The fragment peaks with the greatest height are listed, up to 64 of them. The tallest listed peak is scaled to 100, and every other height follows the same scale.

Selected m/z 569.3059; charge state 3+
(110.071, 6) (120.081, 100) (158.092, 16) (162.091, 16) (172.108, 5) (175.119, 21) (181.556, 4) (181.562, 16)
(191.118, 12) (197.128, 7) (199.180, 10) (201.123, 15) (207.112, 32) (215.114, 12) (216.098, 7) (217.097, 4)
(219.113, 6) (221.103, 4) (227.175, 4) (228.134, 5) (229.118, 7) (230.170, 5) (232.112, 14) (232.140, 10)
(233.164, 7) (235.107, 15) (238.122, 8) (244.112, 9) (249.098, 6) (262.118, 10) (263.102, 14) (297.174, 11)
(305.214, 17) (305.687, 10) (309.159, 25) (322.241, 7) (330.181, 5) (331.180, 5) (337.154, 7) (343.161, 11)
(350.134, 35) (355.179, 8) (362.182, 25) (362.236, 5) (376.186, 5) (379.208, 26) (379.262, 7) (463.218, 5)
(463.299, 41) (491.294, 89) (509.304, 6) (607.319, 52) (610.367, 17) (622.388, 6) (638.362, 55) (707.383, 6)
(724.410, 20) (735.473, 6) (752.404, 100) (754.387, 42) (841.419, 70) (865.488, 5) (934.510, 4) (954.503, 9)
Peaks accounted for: {"immonium F": 120.081, "y1-NH3": 158.092, "y1": 175.119, "internal IS": 201.123, "internal SF-CO": 207.112, "y2-NH3": 215.114, "internal SF-H2O": 217.097, "internal NI": 228.134, "internal DI": 229.118, "y2": 232.140, "internal SF": 235.107, "internal FN": 262.118, "internal FD": 263.102, "tag ion": 305.214, "internal SFD": 350.134, "y3-NH3": 362.182, "internal FDI": 376.186, "y3": 379.208, "internal ISFD": 463.218, "a1": 463.299, "b1": 491.294, "y5": 607.319, "a2": 610.367, "b2": 638.362, "a3": 724.410, "b3": 752.404, "y6": 754.387, "y7": 841.419, "b4": 865.488, "b5-H2O": 934.510, "y8": 954.503}
Proposed peptides:
* [TMTpro]-WFNISFDIFGR: 99%
PTMs: a TMTpro tag on the N-terminus | Molecular formula: C77[13C]7H117N17[15N]2O19 | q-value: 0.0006 | Order not fixed by the main ion series: D7-I8

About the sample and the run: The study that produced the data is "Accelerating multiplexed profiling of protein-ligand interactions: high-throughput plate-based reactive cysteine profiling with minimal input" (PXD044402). The biological source of the sample is Homo sapiens. Sample conditions: strain: HEK293T; material: cell lysate; extract: DBIA-labelled cysteine peptides, streptavidin enrichment. Proteolytic enzyme: trypsin. Acquisition: HCD on Orbitrap Eclipse.